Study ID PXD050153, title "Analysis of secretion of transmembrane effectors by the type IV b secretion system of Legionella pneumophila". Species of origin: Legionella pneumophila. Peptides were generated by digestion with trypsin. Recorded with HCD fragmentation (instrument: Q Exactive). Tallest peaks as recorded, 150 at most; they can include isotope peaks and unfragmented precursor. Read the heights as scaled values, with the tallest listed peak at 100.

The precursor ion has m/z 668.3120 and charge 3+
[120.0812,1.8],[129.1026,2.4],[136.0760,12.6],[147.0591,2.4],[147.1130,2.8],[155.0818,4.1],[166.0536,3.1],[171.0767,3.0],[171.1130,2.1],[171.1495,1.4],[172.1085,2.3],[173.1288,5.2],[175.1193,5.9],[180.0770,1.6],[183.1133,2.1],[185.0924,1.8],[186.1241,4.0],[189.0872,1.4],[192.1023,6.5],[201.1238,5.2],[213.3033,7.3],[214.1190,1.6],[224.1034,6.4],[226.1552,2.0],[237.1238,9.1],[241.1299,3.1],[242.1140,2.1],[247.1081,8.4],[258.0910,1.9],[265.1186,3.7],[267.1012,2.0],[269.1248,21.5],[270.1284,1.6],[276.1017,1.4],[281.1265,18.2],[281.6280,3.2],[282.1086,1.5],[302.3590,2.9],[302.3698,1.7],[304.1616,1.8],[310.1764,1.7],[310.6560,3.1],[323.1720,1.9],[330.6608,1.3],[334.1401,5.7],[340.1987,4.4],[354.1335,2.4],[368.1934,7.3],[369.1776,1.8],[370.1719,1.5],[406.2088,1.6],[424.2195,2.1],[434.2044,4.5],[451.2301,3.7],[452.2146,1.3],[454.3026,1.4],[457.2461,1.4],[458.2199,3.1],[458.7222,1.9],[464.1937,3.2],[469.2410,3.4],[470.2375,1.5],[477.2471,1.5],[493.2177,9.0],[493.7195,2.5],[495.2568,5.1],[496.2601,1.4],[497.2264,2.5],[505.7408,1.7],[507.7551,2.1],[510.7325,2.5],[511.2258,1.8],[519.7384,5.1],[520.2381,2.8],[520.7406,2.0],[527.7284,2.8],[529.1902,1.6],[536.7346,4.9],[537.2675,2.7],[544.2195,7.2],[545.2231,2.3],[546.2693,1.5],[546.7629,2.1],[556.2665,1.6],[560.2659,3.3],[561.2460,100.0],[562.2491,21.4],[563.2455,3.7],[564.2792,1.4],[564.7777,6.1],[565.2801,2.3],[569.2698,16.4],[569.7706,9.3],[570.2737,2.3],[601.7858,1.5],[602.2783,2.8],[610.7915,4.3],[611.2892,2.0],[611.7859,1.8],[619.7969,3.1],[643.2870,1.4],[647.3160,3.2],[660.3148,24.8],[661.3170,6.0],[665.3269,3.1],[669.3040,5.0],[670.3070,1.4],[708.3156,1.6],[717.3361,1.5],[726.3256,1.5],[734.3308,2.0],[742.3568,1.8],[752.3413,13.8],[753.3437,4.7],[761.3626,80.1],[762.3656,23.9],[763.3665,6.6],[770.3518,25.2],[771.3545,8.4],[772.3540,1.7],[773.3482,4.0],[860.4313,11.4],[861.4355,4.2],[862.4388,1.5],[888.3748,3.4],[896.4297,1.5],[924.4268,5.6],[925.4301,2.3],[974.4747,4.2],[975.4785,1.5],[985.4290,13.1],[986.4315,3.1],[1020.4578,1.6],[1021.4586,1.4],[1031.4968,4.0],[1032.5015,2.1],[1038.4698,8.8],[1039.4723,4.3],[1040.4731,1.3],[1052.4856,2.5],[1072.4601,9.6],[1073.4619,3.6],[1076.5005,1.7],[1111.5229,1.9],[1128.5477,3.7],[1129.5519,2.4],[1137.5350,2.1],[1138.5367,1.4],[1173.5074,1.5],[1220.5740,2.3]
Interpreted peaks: 155.0818 is GP internal; 173.1288 is VT-CO internal; 175.1193 is y1; 183.1133 is VT-H2O internal; 186.1241 is NV-CO internal; 201.1238 is VT internal; 214.1190 is NV internal; 258.0910 is PC(cam) internal; 269.1248 is PGN internal; 270.1284 is PGN internal 13C; 281.1265 is y4 2+; 281.6280 is y4 2+ 13C; 304.1616 is y2; 330.6608 is y5 2+; 368.1934 is PGNV internal; 370.1719 is TPGN internal; 464.1937 is y3; 469.2410 is PGNVT internal; 544.2195 is y4-NH3; 545.2231 is y4-NH3 13C; 556.2665 is y10-NH3 2+; 561.2460 is y4; 562.2491 is y4 13C; 564.7777 is y10 2+; 565.2801 is y10 2+ 13C; 643.2870 is y5-NH3; 660.3148 is y5; 661.3170 is y5 13C; 761.3626 is y6; 762.3656 is y6 13C; 763.3665 is y6 13C2; 860.4313 is y7; 861.4355 is y7 13C; 862.4388 is y7 13C2; 974.4747 is y8; 975.4785 is y8 13C; 1031.4968 is y9; 1032.5015 is y9 13C; 1111.5229 is y10-NH3; 1128.5477 is y10; 1129.5519 is y10 13C
Proposed sequence: AGTMGPVC(cam)TPGNVTVPC(cam)ER 99%
PTMs: carbamidomethylation on C8 and carbamidomethylation on C17 | Mass error: +3.6 ppm | Backbone bonds with an ion: 10 of 18 | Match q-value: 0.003 | Precursor neutral mass: 2001.914 Da | Termini: one end was not made by the enzyme